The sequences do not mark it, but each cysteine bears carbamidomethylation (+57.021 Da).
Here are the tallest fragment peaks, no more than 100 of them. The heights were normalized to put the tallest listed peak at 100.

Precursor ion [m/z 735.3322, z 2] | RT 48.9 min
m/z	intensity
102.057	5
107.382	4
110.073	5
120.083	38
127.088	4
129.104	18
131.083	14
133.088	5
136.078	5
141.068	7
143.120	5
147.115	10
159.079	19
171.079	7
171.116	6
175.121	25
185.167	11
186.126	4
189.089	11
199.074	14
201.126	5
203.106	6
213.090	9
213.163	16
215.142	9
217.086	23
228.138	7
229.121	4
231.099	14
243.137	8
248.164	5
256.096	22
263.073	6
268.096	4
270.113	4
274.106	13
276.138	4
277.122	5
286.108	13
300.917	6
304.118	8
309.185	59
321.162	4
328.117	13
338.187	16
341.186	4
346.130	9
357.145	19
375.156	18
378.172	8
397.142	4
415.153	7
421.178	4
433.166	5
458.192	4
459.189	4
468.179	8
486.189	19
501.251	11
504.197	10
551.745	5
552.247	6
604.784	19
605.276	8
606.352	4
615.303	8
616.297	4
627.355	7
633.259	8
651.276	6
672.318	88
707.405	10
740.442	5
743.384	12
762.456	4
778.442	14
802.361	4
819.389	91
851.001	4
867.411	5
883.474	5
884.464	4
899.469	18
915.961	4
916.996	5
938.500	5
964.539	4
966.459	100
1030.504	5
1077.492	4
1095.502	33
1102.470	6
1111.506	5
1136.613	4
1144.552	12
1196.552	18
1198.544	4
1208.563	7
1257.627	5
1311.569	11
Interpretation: ASDTEFFGNYYR [firm]
Elemental formula: C67H88N16O22 | Calculated monoisotopic mass: 1468.6259 Da | Mass error: +16.3 ppm | Matched intensity: 62% | Cleavages seen: 9 of 11 | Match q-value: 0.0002 | From protein: Glutamate-1-semialdehyde 2,1-aminomutase (hemL, A0AAW9JUB4) | Protein positions: 374-385 | Organism: Carnobacterium maltaromaticum | Measured neutral mass: 1468.650 Da | Order not shown by the fragments: A1-S2, G8-N9
Fragment annotation: 175.121 y1 +R; 338.187 y2 +Y; 501.251 y3 +Y; 672.318 y5 +GN; 819.389 y6 +F; 966.459 y7 +F; 1095.502 y8 +E; 1196.552 y9 +T; 1311.569 y10 +D; 159.079 b2 +AS; 274.106 b3 +D; 375.156 b4 +T; 504.197 b5 +E; 651.276 b6 +F; 321.162 y2-NH3; 802.361 y6-NH3; 1077.492 y8-H2O; 141.068 b2-H2O; 256.096 b3-H2O; 357.145 b4-H2O; 486.189 b5-H2O; 633.259 b6-H2O; 131.083 a2; 189.089 int(DT-CO); 199.074 int(DT-H2O); 203.106 int(TE-CO); 213.090 int(TE-H2O); 217.086 int(DT); 231.099 int(TE); 277.122 int(EF); 286.108 int(SDT-H2O); 304.118 int(SDT); 328.117 int(DTE-H2O); 346.130 int(DTE); 378.172 int(TEF); 102.057 Imm-E; 120.083 Imm-F; 136.078 Imm-Y

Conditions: The sample: material: bacterial cells; medium: meat simulation medium; time: exponential growth phase. Proteolysis was carried out with trypsin. The mass spectrometer used was Q Exactive HF-X, with HCD as the fragmentation method.